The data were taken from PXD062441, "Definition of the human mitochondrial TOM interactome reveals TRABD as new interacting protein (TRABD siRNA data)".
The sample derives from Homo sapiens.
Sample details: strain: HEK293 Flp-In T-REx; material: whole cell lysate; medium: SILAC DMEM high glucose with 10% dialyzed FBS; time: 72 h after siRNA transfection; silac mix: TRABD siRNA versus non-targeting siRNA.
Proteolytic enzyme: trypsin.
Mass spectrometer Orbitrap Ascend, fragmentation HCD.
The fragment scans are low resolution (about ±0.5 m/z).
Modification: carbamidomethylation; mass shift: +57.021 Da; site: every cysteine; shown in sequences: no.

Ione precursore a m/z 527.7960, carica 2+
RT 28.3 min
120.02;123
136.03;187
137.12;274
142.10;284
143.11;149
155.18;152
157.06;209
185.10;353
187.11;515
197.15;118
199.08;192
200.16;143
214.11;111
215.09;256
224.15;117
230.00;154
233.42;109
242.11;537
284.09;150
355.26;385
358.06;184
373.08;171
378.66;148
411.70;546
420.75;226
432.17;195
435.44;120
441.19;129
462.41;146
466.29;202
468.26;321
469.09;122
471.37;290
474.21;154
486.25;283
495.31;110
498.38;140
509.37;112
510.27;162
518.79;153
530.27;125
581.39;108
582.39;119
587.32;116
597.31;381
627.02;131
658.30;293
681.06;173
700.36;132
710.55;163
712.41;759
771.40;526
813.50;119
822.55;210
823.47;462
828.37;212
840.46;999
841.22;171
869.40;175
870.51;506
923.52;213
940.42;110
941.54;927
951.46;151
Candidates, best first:
1. LTQDEIISK(+8.01) [almost certain, 99%]
PTMs: a heavy SILAC label on K9; Chemical formula: C39[13C]6H79N9[15N]2O17; Explained intensity: 46%; Protein: Kinesin light chain 1 (KLC1, Q07866); Residues: 19-27; Precursor neutral mass: 1053.577 Da; Order not fixed by the main ion series: none
Peaks accounted for: y1-H2O = 137.12 | y1 = 155.18 | a2 = 187.11 | b2-H2O = 197.15 | b2 = 215.09 | y2-H2O = 224.15 | y2 = 242.11 | y3 = 355.26 | y7++ = 420.75 | b4-NH3 = 441.19 | y4 = 468.26 | y4 M+1 = 469.09 | y8++ = 471.37 | p-H2O++ = 518.79 | b5 = 587.32 | y5 = 597.31 | b6 = 700.36 | y6 = 712.41 | b7 = 813.50 | y7 = 840.46 | y8-H2O = 923.52 | y8 = 941.54